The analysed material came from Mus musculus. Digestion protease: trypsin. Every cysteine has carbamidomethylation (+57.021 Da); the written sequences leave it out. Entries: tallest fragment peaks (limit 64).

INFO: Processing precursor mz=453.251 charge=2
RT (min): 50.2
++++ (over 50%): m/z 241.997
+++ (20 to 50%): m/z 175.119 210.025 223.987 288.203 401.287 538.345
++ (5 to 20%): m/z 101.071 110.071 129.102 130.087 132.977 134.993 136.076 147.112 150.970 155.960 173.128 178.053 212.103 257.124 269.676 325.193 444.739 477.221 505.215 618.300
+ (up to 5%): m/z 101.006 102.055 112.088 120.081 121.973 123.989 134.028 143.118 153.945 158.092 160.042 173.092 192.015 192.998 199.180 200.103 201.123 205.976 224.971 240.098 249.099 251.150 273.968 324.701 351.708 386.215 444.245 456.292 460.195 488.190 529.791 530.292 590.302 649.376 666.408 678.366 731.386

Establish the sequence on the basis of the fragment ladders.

Converting the precursor at m/z 453.251 (2+) to neutral mass gives 904.487 Da.

y series, read from the C-terminus, starting from water plus a proton (19.018):
y1 175.119: +156.101 = R
y2 288.203: +113.084 = L/I
y3 401.287: +113.084 = L/I
y4 538.345: +137.058 = H
y5 666.408: +128.063 = Q
Mass difference, last y ion to MH+: 239.09 = an unread stretch

Reading the b ions from the N-terminus, with a proton (1.007) as the start:
b? 240.098: +239.091 = an unread stretch
b? 505.215: +265.117 = a gap (could be H + Q, in either order)
b? 618.300: +113.085 = L/I
b? 731.386: +113.086 = L/I
Subtract the last b ion from the whole peptide (MH+, less water): 156.10 = R

That gives (239.091 Da)QHLLR; these steps do not settle the rest. L is written for L/I.

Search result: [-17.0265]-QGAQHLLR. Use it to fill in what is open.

[-17.0265]-QGA weighs 239.091, for the gap of 239.091.
The whole peptide comes to 904.488 Da, against 904.487 measured.

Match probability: 99%
Explained peaks: 101.071 is immonium Q, 110.071 is immonium H, 112.088 is immonium R-NH3, 158.092 is y(1)-NH3, 175.119 is y(1), 212.103 is a(3), 240.098 is b(3), 257.124 is internal GAQ, 269.676 is y(4)++, 288.203 is y(2), 325.193 is y(5)-NH3++, 401.287 is y(3), 444.245 is precursor-H2O++, 444.739 is precursor-NH3++, 477.221 is a(5), 488.190 is b(5)-NH3, 505.215 is b(5), 538.345 is y(4), 590.302 is a(6), 618.300 is b(6), 649.376 is y(5)-NH3, 666.408 is y(5), 731.386 is b(7)